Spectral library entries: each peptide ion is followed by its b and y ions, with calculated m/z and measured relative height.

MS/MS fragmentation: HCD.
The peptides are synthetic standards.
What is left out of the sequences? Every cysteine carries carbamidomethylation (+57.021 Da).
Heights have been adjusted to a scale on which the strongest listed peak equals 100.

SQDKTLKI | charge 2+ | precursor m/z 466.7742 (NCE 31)
(132.102 57) (y1)
(216.098 89) (b2)
(260.197 66) (y2)
(331.125 28) (b3)
(373.281 12) (y3)
(401.227 15) (b7²⁺)
(459.220 24) (b4)
(474.329 21) (y4)
(560.267 41) (b5)
(602.424 17) (y5)
(673.352 76) (b6)
(717.451 100) (y6)
(801.446 18) (b7)

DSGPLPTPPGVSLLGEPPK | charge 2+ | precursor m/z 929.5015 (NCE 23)
(244.166 3) (y2)
(341.218 61) (y3)
(357.140 10) (b4)
(470.225 74) (b5)
(527.282 8) (y5)
(567.277 5) (b6)
(595.843 29) (y12²⁺)
(668.325 70) (b7)
(694.893 61) (y14²⁺)
(765.378 2) (b8)
(799.961 19) (y16²⁺)
(828.472 36) (y17²⁺)
(840.483 7) (y8)
(871.988 6) (y18²⁺)
(996.572 1) (y10)
(1018.520 5) (b11)
(1093.625 5) (y11)
(1190.678 100) (y12)
(1218.636 1) (b13)
(1291.726 6) (y13)
(1331.721 3) (b14)
(1388.778 76) (y14)
(1517.785 16) (b16)

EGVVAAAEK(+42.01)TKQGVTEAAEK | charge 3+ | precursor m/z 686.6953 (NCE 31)
(147.113 12) (y1)
(187.071 26) (b2)
(276.155 8) (y2)
(286.140 26) (b3)
(347.193 9) (y3)
(385.208 6) (b4)
(418.230 11) (y4)
(456.245 1) (b5)
(547.272 4) (y5)
(648.320 9) (y6)
(666.362 13) (y12²⁺)
(730.883 15) (y13²⁺)
(766.402 41) (y14²⁺)
(801.920 64) (y15²⁺)
(804.410 16) (y8)
(837.439 100) (y16²⁺)
(886.973 48) (y17²⁺)
(932.468 14) (y9)
(936.507 2) (y18²⁺)
(965.018 2) (y19²⁺)
(998.515 2) (b10)
(1060.563 11) (y10)
(1161.611 14) (y11)
(1331.717 5) (y12)

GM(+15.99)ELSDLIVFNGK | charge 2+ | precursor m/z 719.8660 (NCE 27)
(147.113 3) (y1)
(204.134 19) (y2)
(205.064 73) (b2)
(318.177 36) (y3)
(334.107 100) (b3)
(447.191 29) (b4)
(465.246 85) (y4)
(534.223 9) (b5)
(564.314 79) (y5)
(617.838 3) (y11²⁺)
(649.250 6) (b6)
(677.398 41) (y6)
(691.355 3) (y12²⁺)
(762.334 13) (b7)
(790.482 19) (y7)
(875.418 11) (b8)
(905.509 32) (y8)
(974.486 8) (b9)
(992.541 97) (y9)
(1105.625 31) (y10)
(1121.555 1) (b10)
(1234.668 39) (y11)